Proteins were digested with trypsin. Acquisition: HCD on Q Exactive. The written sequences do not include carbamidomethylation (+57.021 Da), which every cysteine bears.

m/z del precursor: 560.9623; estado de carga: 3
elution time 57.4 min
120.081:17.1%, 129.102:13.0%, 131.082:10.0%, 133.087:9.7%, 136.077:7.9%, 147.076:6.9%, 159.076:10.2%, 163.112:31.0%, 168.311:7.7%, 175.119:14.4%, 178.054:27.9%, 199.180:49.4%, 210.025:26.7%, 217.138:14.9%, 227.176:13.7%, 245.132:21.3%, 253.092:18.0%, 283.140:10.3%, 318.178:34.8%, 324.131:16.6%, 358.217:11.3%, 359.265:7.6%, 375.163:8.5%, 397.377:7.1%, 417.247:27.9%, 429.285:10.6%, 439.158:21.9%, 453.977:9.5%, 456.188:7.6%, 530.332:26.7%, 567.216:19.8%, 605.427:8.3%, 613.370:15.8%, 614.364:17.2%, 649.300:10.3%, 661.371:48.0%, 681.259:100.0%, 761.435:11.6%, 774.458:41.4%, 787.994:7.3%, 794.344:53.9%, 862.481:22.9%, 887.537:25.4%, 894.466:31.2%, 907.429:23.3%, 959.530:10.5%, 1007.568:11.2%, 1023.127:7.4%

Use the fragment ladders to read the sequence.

With m/z 560.9623 and charge 3+, the precursor has a neutral mass of 1679.865 Da.

y ladder (C-terminus first), start = water + proton (19.018):
y ion 318.178: +299.160 = a gap consistent with L/I + W
y ion 417.247: +99.069 = V
y ion 530.332: +113.085 = L/I
y ion 661.371: +131.039 = M
y ion 774.458: +113.087 = L/I
y ion 887.537: +113.079 = L/I
Going from the last y ion to the whole peptide (MH+): 793.34 = an open gap

b series (read from the N-terminus; start 1.007, a proton):
b2 253.092: +252.085 = a gap consistent with D + H
b3 324.131: +71.039 = A
b4 439.158: +115.027 = D
b5 567.216: +128.058 = Q
b6 681.259: +114.043 = N
b7 794.344: +113.085 = L/I
b8 907.429: +113.085 = L/I

These singly charged ions give only part of the sequence: [gap 252.085]ADQNLLLMLV[gap 299.160]. Mass does not tell L from I, so L stands for either.

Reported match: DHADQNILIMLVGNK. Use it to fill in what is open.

252.085 = DH (calculated 252.086)
299.160 = GNK (calculated 299.159)
The peptide's calculated mass is 1679.866 Da.

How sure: near certain
What each peak is: 681.259 b6+, 794.344 b7+, 199.180 internal-IL-CO, 661.371 y6+, 774.458 y7+, 318.178 y3+, 417.247 y4+, 530.332 y5+, 887.537 y8+, 907.429 b8+, 439.158 b4+, 245.132 internal-IM, 567.216 b5+, 253.092 b2+, 324.131 b3+, 217.138 internal-IM-CO, 227.176 internal-IL, 129.102 y1-H2O+, 358.217 internal-LIM, 131.082 y2++